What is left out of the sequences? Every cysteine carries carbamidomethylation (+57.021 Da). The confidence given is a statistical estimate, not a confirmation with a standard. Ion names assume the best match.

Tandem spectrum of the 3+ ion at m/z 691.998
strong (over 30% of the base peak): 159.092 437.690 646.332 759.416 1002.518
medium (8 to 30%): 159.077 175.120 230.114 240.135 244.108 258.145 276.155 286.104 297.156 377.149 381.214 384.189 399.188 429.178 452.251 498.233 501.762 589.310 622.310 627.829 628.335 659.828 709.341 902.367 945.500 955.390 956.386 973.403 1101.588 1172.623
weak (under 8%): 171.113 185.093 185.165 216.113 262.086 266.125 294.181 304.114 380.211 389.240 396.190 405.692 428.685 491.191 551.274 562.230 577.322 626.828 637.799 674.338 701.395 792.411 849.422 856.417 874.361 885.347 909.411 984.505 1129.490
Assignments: y2 +FK at 294.18, y3 +S at 381.21, y4 +A at 452.25, y5 +H at 589.31, y6 +G at 646.33, y7 +L at 759.42, y7²⁺ at 380.21, y8 +W at 945.50, y9 +G at 1002.52, y9²⁺ at 501.76, y10 +V at 1101.59, y11 +A at 1172.62, y16²⁺ at 792.41, y17²⁺ +N at 849.42, b2 +TG at 159.08, b3 +A at 230.11, b4 +M[Oxidation] at 377.15, b5 +N at 491.19, b10 at 902.37, b11 +A at 973.40, b13 +VG at 1129.49, y9-H2O at 984.51, b10-NH3 at 885.35, b11-CH4SO at 909.41, b11-H2O at 955.39, b11-NH3 at 956.39, GI internal at 171.11, GW-CO internal at 216.11, GW internal at 244.11, M[Oxidation]N internal at 262.09, GHA internal at 266.13, immonium W at 159.09
Suggested sequence: TGAM[Oxidation]NSGD[Dehydrated]GIAVGWLGHASFK
Assignment confidence: 0.50
Also possible: TGAM[Oxidation]NS[Dehydrated]GDGIAVGWLGHASFK [0.35]
Taxon: Chlamydomonas reinhardtii
Neutral mass: 2072.972 Da

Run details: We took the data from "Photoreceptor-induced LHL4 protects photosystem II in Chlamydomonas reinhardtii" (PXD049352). Origin (species): Chlamydomonas reinhardtii. The study examines how the LHC-like protein LHL4, induced by UV-B and blue light photoreceptor signalling in Chlamydomonas reinhardtii, protects photosystem II under light stress. Crosslinking mass spectrometry was applied to LHL4-containing blue native gel bands from thylakoids to map its interaction with monomeric photosystem II core complexes. For digestion, trypsin was used. The measurements were made on Orbitrap Exploris 480.